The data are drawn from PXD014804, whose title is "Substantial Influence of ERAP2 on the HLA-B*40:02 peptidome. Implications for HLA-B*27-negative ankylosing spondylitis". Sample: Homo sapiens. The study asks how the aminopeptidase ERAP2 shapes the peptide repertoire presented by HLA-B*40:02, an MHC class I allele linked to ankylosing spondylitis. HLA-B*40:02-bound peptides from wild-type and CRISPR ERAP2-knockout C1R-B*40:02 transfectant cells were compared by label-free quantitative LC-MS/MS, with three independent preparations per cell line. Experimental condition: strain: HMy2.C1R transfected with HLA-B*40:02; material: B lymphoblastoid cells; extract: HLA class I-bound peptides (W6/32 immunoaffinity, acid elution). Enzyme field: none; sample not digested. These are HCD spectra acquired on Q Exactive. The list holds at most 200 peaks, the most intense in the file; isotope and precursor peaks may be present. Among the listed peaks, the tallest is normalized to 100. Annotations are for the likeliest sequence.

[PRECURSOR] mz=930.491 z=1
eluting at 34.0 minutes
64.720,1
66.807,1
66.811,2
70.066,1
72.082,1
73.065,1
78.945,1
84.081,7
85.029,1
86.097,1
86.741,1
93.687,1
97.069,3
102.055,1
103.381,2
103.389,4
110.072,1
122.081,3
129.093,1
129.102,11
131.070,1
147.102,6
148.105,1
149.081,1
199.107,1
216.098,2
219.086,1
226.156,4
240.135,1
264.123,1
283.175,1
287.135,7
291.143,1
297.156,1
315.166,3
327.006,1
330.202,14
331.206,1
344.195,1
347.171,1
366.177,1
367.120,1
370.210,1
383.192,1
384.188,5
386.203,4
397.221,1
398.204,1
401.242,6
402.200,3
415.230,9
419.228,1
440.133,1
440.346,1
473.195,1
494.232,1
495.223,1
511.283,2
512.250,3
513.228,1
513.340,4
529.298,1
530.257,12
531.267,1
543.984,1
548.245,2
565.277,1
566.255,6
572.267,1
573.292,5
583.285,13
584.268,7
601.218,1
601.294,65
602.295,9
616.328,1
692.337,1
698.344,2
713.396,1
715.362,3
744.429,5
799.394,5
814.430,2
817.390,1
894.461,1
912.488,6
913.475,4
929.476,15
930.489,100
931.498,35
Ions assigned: 330.202 [y3 +PTL], 401.242 [y4 +A], 529.298 [y5 +Q], 616.328 [y6 +S], 744.429 [y7 +K], 315.166 [b3 +GEK], 402.200 [b4 +S], 530.257 [b5 +Q], 601.294 [b6 +A], 698.344 [b7 +P], 799.394 [b8 +T], 511.283 [y5-H2O], 384.188 [b4-H2O], 512.250 [b5-H2O], 513.228 [b5-NH3], 583.285 [b6-H2O], 584.268 [b6-NH3], 912.488 [parent-H2O], 930.489 [parent], 199.107 [int(PT)], 216.098 [int(SQ)], 287.135 [int(SQA)], 297.156 [int(QAP)], 344.195 [int(KSQ)], 398.204 [int(QAPT)], 415.230 [int(KSQA)], 70.066 [P immonium], 84.081 [K-NH3 immonium], 86.097 [L/I immonium], 102.055 [E immonium], 331.206 [y3 M+1], 602.295 [b6 M+1], 931.498 [parent M+1]
ID: GEKSQAPTL
Est. probability: 99%
Also possible: none
Explained intensity: 74%; Bond coverage: 7 of 8; From protein: E3 ubiquitin-protein ligase TRIM4 (TRIM4, Q9C037); Organism: Homo sapiens; Measured neutral mass: 929.484 Da